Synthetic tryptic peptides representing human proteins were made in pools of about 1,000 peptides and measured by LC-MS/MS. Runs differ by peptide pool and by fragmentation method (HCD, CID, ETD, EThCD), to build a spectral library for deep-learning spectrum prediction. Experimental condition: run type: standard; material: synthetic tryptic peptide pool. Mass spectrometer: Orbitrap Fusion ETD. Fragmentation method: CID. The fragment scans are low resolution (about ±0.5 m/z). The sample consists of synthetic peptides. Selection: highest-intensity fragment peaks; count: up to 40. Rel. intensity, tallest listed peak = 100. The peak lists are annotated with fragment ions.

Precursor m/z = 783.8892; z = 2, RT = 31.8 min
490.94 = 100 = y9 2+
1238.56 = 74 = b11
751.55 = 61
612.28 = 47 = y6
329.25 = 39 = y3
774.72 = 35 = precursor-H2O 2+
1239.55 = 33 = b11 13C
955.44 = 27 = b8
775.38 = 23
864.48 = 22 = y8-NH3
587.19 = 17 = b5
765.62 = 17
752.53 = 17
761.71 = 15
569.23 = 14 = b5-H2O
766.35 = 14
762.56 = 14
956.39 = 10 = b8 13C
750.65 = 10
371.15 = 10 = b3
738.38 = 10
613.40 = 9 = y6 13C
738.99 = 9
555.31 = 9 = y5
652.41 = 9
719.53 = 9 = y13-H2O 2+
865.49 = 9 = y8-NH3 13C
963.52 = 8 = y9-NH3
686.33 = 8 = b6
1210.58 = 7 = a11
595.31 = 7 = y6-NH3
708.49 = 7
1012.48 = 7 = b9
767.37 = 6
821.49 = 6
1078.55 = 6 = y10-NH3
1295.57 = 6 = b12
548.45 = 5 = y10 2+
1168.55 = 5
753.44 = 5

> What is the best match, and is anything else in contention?
[-17.0265]-QVC[+57.0215]TDVIRGPEGPR (0.99)

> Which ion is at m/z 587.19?
The ion at m/z 587.19 is b5, corresponding to the first 5 residues (QVCTD), charge 1+.